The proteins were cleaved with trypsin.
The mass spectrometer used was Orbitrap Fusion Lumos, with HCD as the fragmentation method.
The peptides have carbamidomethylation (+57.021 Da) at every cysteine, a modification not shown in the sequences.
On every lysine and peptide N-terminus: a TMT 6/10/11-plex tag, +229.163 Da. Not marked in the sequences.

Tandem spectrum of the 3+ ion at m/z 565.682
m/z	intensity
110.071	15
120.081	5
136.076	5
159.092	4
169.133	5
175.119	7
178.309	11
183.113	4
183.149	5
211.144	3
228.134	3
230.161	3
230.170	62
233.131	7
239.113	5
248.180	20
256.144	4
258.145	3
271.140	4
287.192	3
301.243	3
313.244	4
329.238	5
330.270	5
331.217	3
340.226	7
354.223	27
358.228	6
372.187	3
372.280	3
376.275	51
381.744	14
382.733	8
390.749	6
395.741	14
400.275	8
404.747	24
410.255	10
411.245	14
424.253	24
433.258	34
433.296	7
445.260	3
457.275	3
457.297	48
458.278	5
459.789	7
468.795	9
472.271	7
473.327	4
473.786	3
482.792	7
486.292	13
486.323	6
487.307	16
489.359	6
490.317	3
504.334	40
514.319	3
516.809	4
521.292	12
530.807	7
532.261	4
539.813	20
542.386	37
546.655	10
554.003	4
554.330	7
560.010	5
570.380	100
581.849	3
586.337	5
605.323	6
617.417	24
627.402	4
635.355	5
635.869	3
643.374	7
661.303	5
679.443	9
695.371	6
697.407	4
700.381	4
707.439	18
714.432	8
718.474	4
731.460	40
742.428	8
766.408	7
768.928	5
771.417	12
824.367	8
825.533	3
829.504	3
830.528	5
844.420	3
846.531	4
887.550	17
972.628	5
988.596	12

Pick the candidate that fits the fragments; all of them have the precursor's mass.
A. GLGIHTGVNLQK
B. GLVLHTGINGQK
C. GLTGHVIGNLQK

Candidate A. Matching b and y ions: 17 for A, 5 for B and 8 for C.

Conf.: near certain, 99%
Interpreted peaks:
- 376.28: y1
- 504.33: y2
- 617.42: y3
- 731.46: y4
- 830.53: y5
- 887.55: y6
- 988.60: y7
- 287.19: b1
- 400.28: b2
- 457.30: b3
- 570.38: b4
- 707.44: b5
- 354.22: b5^2
- 404.75: b6^2
- 433.26: b7^2
- 482.79: b8^2
- 539.81: b9^2
- 486.32: y2-H2O
- 487.31: y2-NH3
- 714.43: y4-NH3
- 486.29: y7-NH3^2
- 554.33: y8-H2O^2
- 395.74: b6-H2O^2
- 424.25: b7-H2O^2
- 473.79: b8-H2O^2
- 530.81: b9-H2O^2
- 372.28: a2
- 542.39: a4
- 679.44: a5
- 560.01: p-NH3^3
- 228.13: NL internal
- 239.11: HT internal
- 258.15: TGV internal
- 271.14: GVN internal
- 372.19: TGVN internal
- 110.07: immonium H
- 230.17: cleaved tag